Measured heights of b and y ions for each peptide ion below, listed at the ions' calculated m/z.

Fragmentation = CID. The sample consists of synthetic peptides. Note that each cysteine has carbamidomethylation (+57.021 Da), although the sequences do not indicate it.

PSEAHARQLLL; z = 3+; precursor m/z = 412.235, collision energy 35
132.102 100 y1
245.186 50 y2
261.619 70 b5++
297.138 20 b6++
314.135 20 b3
321.719 80 y5++
375.188 20 b7++
385.172 30 b4
439.217 50 b8++
461.285 60 y8++
495.759 569 b9++
525.806 40 y9++
552.301 999 b10++
569.322 150 y10++
713.467 30 y6

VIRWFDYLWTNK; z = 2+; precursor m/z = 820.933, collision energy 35
261.156 120 y2
362.203 330 y3
369.261 180 b3
470.232 10 y7++
490.753 20 b7++
547.295 40 b8++
548.283 470 y4
555.340 60 b4
640.335 40 b9++
661.367 210 y5
690.859 60 b10++
702.409 180 b5
714.857 40 y10++
747.880 100 b11++
771.399 50 y11++
817.436 90 b6
824.430 50 y6
939.457 100 y7
980.499 360 b7
1086.526 60 y8
1093.583 999 b8
1272.605 120 y9
1279.662 769 b9
1380.710 290 b10
1428.706 10 y10
1494.753 140 b11

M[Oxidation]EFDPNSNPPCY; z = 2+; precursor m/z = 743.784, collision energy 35
277.085 20 b2
342.112 20 y2
424.154 20 b3
439.165 40 y3
536.217 999 y4
539.181 120 b4
636.233 20 b5
650.260 120 y5
837.308 130 b7
948.388 60 y8
951.351 689 b8
1048.404 20 b9
1063.415 20 y9

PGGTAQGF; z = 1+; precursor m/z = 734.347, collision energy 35
212.103 50 b3
313.151 190 b4
351.166 40 y3
384.188 120 b5
422.203 80 y4
512.246 999 b6
523.251 40 y5
569.268 699 b7
580.273 30 y6
637.294 150 y7

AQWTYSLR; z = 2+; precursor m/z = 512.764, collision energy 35
175.119 10 y1
200.103 300 b2
288.203 30 y2
375.235 80 y3
386.182 110 b3
413.216 30 y6++
477.246 20 y7++
487.230 70 b4
538.298 130 y4
639.346 230 y5
650.293 30 b5
825.425 999 y6
850.409 10 b7

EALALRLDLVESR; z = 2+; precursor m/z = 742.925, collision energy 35
262.151 460 y2
314.171 40 b3
385.208 20 b4
391.194 40 y3
490.262 50 y4
494.283 10 y8++
498.292 20 b5
550.825 20 y9++
586.343 40 y10++
603.346 999 y5
642.885 30 y11++
654.393 100 b6
655.869 20 b12++
678.404 539 y12++
718.373 160 y6
767.477 30 b7
831.457 190 y7
882.504 969 b8
987.558 20 y8
995.588 80 b9
1094.657 190 b10
1223.699 769 b11
1310.731 70 b12

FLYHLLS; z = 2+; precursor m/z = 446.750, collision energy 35
219.134 70 y2
261.160 370 b2
332.218 60 y3
337.687 30 b5++
373.216 20 y6++
394.229 999 b6++
469.277 20 y4
561.282 70 b4
632.340 879 y5
674.366 180 b5
745.424 50 y6
787.450 779 b6

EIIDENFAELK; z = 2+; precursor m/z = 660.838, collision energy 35
243.134 130 b2
260.197 190 y2
304.176 20 y5++
356.218 50 b3
361.198 10 y6++
389.239 240 y3
460.277 250 y4
471.245 50 b4
483.232 40 y8++
539.774 709 y9++
596.316 20 y10++
600.288 40 b5
607.345 320 y5
714.330 30 b6
721.388 470 y6
850.430 260 y7
861.399 30 b7
932.436 90 b8
965.457 999 y8
1061.479 90 b9
1078.542 569 y9
1174.563 50 b10

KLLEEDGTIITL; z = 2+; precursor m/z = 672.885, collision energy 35
233.150 360 y2
346.234 100 y3
355.270 30 b3
459.318 20 y4
484.313 80 b4
500.271 70 b9++
556.814 210 b10++
607.337 999 b11++
613.356 60 b5
617.387 30 y6
728.383 40 b6
732.414 30 y7
861.456 30 y8
886.452 80 b8
990.499 30 y9
999.536 430 b9
1103.583 10 y10
1112.620 889 b10
1213.667 30 b11

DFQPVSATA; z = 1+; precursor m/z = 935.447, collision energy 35
391.161 30 b3
448.240 10 y5
488.214 20 b4
545.293 599 y6
587.282 220 b5
673.352 100 y7
674.314 150 b6
745.352 999 b7
820.420 40 y8
846.399 969 b8